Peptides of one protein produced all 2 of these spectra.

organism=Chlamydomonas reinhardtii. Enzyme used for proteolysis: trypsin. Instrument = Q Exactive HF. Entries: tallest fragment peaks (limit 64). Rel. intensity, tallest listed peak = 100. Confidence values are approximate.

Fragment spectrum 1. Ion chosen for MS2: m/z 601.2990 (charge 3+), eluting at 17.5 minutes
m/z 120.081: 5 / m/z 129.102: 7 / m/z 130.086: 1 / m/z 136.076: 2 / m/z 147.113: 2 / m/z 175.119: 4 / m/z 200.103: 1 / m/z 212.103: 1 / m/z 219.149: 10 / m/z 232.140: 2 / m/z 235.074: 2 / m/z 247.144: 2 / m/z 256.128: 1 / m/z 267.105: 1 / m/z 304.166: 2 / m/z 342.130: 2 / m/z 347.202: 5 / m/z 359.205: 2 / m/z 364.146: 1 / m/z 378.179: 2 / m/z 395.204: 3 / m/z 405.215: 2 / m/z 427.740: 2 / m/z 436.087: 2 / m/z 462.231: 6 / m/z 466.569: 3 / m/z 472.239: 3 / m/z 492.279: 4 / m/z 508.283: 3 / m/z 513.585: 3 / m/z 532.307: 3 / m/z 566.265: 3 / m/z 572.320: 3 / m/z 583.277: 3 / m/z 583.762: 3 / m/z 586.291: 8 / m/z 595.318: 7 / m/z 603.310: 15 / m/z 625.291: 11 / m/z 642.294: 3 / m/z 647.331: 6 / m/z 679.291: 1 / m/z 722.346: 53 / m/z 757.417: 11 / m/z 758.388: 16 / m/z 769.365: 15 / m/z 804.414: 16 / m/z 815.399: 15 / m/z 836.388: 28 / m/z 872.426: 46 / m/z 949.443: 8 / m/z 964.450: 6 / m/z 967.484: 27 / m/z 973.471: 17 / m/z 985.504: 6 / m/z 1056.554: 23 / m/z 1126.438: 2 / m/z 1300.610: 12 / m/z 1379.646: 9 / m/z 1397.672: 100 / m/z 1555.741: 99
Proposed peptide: FVGTPEDAAAAAEGRPSR
How sure: almost certain
Fragment ions:
175.12,y1 +R
359.21,y3 +PS
572.32,y5 +GR
985.50,y10
1056.55,y11 +A
586.29,y12^2 +D
1300.61,y13 +E
1397.67,y14 +P
1555.74,y16 +GT
247.14,b2 +FV
304.17,b3 +G
405.22,b4 +T
722.35,b15^2
642.29,y13-NH3^2
1379.65,y14-H2O
769.37,y16-H2O^2
219.15,a2
256.13,int(GTP)
342.13,int(PED)
120.08,F immonium
Apparently also in the isolation window: KLDDSEFKNPYDTAR (3+), giving y3 347.20, y4 462.23, b4 472.24, y5 625.29, y7 836.39

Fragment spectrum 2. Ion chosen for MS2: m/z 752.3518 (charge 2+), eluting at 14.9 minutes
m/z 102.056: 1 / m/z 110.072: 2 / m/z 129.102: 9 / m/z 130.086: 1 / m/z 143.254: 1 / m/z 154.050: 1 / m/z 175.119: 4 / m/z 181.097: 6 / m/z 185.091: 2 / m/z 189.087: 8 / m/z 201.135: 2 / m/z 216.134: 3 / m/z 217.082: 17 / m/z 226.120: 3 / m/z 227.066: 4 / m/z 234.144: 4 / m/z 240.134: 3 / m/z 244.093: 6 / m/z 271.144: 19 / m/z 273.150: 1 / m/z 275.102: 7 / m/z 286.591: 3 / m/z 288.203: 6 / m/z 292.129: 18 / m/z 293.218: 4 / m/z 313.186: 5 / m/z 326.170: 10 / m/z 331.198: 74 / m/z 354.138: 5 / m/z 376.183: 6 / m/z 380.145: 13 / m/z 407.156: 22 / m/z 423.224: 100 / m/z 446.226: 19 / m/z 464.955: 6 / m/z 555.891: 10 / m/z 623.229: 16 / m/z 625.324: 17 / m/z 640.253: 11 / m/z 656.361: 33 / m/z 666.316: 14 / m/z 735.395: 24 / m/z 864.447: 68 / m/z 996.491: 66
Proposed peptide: SEYQDQPPLDPSK
How sure: almost certain
Fragment ions:
234.14,y2 +SK
331.20,y3 +P
446.23,y4 +D
656.36,y6 +PL
996.49,y9 +DQP
217.08,b2 +SE
380.15,b3 +Y
623.23,b5 +QD
129.10,y1-H2O
130.09,y1-NH3
216.13,y2-H2O
313.19,y3-H2O
735.40,y7-H2O
864.45,y8-NH3
189.09,a2
185.09,int(PS)
226.12,int(QP)
244.09,int(QD)
292.13,int(YQ)
326.17,int(PLD)
407.16,int(YQD)
423.22,int(PPLD)
102.06,E immonium

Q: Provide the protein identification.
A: NAD(P)-binding domain-containing protein (CHLRE_13g578650v5, A0A2K3D072).

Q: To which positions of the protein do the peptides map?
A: FVGTPEDAAAAAEGRPSR (283-300), SEYQDQPPLDPSK (403-415).

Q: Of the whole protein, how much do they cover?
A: Coverage: 31 of 610 residues, 5%.